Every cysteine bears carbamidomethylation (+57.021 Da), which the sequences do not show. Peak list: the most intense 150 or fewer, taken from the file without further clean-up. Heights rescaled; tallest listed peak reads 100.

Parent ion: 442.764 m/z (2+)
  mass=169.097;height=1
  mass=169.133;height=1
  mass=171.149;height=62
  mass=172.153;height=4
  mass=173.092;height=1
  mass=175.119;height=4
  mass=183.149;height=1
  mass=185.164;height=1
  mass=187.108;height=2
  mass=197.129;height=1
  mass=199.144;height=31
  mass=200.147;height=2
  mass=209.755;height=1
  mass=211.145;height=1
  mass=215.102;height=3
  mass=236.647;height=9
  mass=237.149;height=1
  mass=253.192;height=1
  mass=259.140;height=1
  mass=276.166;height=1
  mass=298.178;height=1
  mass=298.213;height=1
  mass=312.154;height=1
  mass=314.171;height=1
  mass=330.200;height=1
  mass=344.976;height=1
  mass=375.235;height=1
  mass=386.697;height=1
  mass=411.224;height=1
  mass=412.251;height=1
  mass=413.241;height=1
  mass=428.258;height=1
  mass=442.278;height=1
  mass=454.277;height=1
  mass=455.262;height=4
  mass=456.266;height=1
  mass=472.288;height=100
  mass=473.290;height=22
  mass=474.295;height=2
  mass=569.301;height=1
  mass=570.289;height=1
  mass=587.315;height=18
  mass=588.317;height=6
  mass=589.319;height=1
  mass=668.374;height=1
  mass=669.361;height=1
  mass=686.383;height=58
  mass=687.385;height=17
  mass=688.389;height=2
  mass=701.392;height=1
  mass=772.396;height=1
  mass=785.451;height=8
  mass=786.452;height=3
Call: VVVDPVTR (prob. 99%)
Modifications: none | Calculated mass: 883.5127 Da | Explained intensity: 98% | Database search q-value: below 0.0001 | Neutral mass: 883.513 Da | Order taken from the database: none
Labelled peaks:
internal-PV-CO: 169.133
a2: 171.149
a2 isotope: 172.153
y1: 175.119
internal-VD-CO: 187.108
internal-PV: 197.129
b2: 199.144
b2 isotope: 200.147
internal-VD: 215.102
y4(2+): 236.647
y4(2+) isotope: 237.149
y2-NH3: 259.140
y2: 276.166
internal-PVT: 298.178
b3: 298.213
internal-VDP: 312.154
internal-VVD: 314.171
y3: 375.235
internal-VVDP: 411.224
b4: 413.241
y4-H2O: 454.277
y4-NH3: 455.262
y4-NH3 isotope: 456.266
y4: 472.288
y4 isotope: 473.290
y4 2nd isotope: 474.295
y5-H2O: 569.301
y5-NH3: 570.289
y5: 587.315
y5 isotope: 588.317
y5 2nd isotope: 589.319
y6-H2O: 668.374
y6-NH3: 669.361
y6: 686.383
y6 isotope: 687.385
y6 2nd isotope: 688.389
y7: 785.451
y7 isotope: 786.452

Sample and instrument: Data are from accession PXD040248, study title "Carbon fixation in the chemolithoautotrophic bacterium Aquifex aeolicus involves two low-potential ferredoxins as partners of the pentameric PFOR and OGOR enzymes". The origin of the sample is Aquifex aeolicus. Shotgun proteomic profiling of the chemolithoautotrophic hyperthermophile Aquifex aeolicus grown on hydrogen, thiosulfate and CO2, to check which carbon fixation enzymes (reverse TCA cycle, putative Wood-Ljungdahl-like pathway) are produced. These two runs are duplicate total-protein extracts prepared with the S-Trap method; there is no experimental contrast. Conditions of this sample: strain: VF5; material: cells; medium: SME mineral medium with thiosulfate under H2/CO2; time: late exponential phase; extract: total protein extract (5% SDS), S-Trap digestion. Proteins were digested with trypsin. The instrument in this experiment was Q Exactive; ions were fragmented by HCD.